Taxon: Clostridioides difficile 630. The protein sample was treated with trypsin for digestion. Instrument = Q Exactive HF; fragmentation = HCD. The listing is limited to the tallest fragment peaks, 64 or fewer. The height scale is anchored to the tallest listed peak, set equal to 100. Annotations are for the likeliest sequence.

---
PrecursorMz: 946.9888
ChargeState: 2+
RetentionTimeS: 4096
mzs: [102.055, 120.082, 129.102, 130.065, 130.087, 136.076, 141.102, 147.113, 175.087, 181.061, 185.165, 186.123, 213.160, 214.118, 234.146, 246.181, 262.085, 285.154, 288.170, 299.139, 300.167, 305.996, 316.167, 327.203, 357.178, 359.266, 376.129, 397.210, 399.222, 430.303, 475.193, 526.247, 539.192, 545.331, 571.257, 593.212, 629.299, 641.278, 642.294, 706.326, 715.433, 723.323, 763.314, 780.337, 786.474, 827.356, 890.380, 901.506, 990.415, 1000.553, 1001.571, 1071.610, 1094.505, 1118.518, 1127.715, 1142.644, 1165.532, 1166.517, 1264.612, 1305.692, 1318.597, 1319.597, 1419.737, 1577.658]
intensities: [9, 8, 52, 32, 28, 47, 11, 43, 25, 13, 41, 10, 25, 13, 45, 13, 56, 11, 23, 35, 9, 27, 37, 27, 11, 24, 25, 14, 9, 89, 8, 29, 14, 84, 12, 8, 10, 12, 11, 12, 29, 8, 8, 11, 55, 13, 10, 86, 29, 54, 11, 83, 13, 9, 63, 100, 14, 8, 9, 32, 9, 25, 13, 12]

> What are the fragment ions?
147.113 = y1+ +K, 246.181 = y2+ +V, 359.266 = y3+ +L, 430.303 = y4+ +A, 545.331 = y5+ +N[Deamidated], 715.433 = y7+ +GI, 786.474 = y8+ +A, 901.506 = y9+ +D, 1071.610 = y11+ +AV, 1142.644 = y12+ +A, 1419.737 = y14+ +NY, 213.160 = b2+ +IV, 327.203 = b3+ +N, 129.102 = y1-H2O+, 130.087 = y1-NH3+, 571.257 = b5-NH3+, 185.165 = a2+, 186.123 = internal VN-CO, 214.118 = internal VN, 262.085 = internal NM[Oxidation], 357.178 = internal AAVD, 376.129 = internal NM[Oxidation]N, 399.222 = internal N[Deamidated]ALV, 539.192 = internal NM[Oxidation]NY, 136.076 = immonium Y

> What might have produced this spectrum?
IVNM[Oxidation]NYAAVDAGIN[Deamidated]ALVK
Reliability: very strong, 99%

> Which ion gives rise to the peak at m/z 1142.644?
That peak, m/z 1142.644, is y12+: the last 12 residues (AAVDAGINALVK), charge 1+.

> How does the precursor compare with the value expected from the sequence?
That is an error of -4.4 ppm, since the calculated m/z is 946.9930.

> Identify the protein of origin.
Pyruvate:ferredoxin oxidoreductase (pfo, Q183B6), residues 596 to 613.

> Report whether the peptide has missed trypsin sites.
None were missed.